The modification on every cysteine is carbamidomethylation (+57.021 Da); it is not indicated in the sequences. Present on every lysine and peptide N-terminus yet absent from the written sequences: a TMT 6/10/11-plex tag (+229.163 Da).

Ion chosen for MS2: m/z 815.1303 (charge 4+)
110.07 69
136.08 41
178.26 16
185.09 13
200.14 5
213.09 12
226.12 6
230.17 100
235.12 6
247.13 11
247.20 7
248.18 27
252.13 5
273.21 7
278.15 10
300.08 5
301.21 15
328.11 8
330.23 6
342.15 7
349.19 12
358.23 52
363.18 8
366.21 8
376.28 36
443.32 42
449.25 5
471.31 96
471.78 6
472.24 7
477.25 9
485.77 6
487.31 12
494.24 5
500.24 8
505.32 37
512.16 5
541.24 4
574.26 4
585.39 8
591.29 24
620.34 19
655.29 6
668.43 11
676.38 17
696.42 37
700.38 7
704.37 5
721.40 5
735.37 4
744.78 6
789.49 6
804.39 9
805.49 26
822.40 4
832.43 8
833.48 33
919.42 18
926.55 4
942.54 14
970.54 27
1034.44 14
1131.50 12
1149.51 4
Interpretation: AGIPQHHPPM[Oxidation]AQNLQYPDDS[Phospho]DDEK
How sure: 95%
Molecular formula: C131[13C]8H212N35[15N]2O49PS; Theoretical neutral mass: 3256.4902 Da; Matched intensity: 77%; From protein: Nectin-1 (NECTIN1, Q15223); Location: 403-426; Measured neutral mass: 3256.492 Da; Order not fixed by the main ion series: P4-Q5, P8-S20
Peak assignments: {"y(1) +K": 376.28, "y(2) +E": 505.32, "y(3) +D": 620.34, "y(4) +D": 735.37, "b(1) +A": 301.21, "b(2) +G": 358.23, "b(3) +I": 471.31, "b(5) +PQ": 696.42, "b(6) +H": 833.48, "b(7) +H": 970.54, "b(7)^2": 485.77, "y(2)-H2O": 487.31, "y(5)-H3PO4": 804.39, "y(6)-H3PO4": 919.42, "y(7)-H3PO4": 1034.44, "y(8)-H3PO4": 1131.50, "a(1)": 273.21, "a(2)": 330.23, "a(3)": 443.32, "a(5)": 668.43, "a(6)": 805.49, "a(7)": 942.54, "internal-PD-CO": 185.09, "internal-PD": 213.09, "internal-PQ": 226.12, "internal-HP": 235.12, "internal-PDD": 328.11, "internal-PPM[Oxidation]": 342.15, "internal-PQH": 363.18, "internal-PQHH": 500.24, "internal-PPM[Oxidation]AQ": 541.24, "internal-PPM[Oxidation]AQN": 655.29, "immonium H": 110.07, "immonium Y": 136.08, "intact tag": 230.17}

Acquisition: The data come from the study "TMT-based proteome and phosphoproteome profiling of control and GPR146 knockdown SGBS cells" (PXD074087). Organism of origin: Homo sapiens. The study asks how the orphan receptor GPR146 shapes protein abundance and phosphorylation signalling in human SGBS preadipocytes. Control and GPR146 knockdown cells (three replicates each) were multiplexed with TMT6plex and analysed as total proteome input and as TiO2-enriched phosphopeptides, each fractionated by high-pH reversed phase. Experimental condition: strain: SGBS; material: preadipocyte cells; extract: TiO2-enriched phosphopeptides; multiplexed conditions: control and GPR146 knockdown, 3 replicates each. Digestion was done with trypsin. Data were collected with HCD fragmentation on Orbitrap Fusion Lumos.